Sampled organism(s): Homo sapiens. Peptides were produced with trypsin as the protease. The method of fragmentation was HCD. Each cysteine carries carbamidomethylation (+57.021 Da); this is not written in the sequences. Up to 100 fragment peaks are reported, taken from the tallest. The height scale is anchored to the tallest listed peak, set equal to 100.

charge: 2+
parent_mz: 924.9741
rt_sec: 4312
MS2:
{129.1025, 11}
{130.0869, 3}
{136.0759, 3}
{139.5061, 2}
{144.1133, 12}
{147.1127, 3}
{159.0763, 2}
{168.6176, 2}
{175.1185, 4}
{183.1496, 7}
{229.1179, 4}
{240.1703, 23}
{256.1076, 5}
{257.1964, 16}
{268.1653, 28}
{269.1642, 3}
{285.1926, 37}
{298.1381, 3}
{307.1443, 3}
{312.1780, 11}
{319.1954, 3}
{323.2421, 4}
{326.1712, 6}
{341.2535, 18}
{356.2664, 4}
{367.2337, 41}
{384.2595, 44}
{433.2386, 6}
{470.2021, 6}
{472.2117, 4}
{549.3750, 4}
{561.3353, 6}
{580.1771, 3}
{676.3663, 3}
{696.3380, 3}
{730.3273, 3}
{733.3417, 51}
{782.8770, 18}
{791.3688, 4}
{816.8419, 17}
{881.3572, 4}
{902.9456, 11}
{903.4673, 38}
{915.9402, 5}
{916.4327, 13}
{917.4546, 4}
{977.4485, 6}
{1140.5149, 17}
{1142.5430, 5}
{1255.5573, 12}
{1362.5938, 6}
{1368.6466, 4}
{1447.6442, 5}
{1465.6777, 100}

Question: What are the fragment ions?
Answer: 1465.6777 -> y13, 733.3417 -> y13(2+), 384.2595 -> b3, 367.2337 -> b3-NH3, 285.1926 -> b2, 268.1653 -> b2-NH3, 782.8770 -> y14(2+), 1140.5149 -> y10, 257.1964 -> a2, 1255.5573 -> y11, 144.1133 -> a1, 129.1025 -> y1-H2O, 977.4485 -> y9, 561.3353 -> y5, 326.1712 -> PLD internal, 433.2386 -> y4, 229.1179 -> LD internal, 356.2664 -> a3, 676.3663 -> y6, 130.0869 -> y1-NH3, 319.1954 -> y3, 147.1127 -> y1, 136.0759 -> imm. Y

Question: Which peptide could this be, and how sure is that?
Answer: (carb)-KLVPLDYGEDDKNATK
Confidence in the match: probable

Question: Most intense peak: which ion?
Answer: You are looking at y13 at m/z 1465.6777, which corresponds to the last 13 residues (PLDYGEDDKNATK), charge 1+.